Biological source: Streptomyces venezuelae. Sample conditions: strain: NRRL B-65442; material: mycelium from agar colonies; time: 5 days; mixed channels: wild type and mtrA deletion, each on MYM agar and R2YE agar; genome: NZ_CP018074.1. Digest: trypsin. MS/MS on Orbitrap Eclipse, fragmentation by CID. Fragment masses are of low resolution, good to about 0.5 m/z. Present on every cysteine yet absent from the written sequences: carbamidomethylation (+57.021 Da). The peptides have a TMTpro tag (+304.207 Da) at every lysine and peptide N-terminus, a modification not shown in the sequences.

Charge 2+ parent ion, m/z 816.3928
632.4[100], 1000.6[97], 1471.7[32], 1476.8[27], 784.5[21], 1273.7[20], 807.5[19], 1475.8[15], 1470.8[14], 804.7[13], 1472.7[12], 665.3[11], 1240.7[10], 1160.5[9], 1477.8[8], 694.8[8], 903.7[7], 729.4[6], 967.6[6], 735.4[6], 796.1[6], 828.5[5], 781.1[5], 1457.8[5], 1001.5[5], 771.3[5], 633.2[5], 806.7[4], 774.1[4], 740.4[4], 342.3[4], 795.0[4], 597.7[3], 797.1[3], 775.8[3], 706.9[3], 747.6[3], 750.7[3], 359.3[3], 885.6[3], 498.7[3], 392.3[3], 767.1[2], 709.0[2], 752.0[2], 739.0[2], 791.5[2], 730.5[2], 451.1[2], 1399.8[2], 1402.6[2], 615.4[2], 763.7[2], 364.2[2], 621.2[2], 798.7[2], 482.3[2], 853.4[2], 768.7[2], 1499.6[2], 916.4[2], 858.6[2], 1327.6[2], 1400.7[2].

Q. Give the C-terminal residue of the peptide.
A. Arginine, symbol R.

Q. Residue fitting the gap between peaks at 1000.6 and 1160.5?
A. The observed gap, 159.9, agrees with the residue mass of cysteine (C) with carbamidomethylation, 160.0.

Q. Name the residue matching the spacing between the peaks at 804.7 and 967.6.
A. Here the gap is 162.9, a match for tyrosine (Y) with its residue mass of 163.1.

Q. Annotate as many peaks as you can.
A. 632.4 [y5+] | 1000.6 [b6+] | 1273.7 [b8+] | 807.5 [precursor-H2O++] | 804.7 [y7+] | 665.3 [b3+] | 1240.7 [y10+] | 1160.5 [b7+] | 729.4 [y6-H2O+] | 967.6 [y8+] | 828.5 [b4+] | 1457.8 [b10+] | 1001.5 [b6+ isotope] | 633.2 [y5+ isotope] | 342.3 [y3-NH3+] | 747.6 [y6+] | 359.3 [y3+] | 885.6 [b5+] | 392.3 [b1+] | 615.4 [y5-NH3+]

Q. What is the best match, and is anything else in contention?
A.
1) SSWYGDCLPSR (99%)

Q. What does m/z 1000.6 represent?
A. Peak at m/z 1000.6, assigned b6+: the first 6 residues (SSWYGD), charge 1+.

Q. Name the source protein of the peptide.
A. S-(Hydroxymethyl)mycothiol dehydrogenase (DEJ46_31635, A0A5P2AZC4), residues 303 to 313; number of other genes with the same peptide: 3.

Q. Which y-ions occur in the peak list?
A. y3, y5, y6, y7, y8 and y10.

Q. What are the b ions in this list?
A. b1, b3, b4, b5, b6, b7, b8 and b10.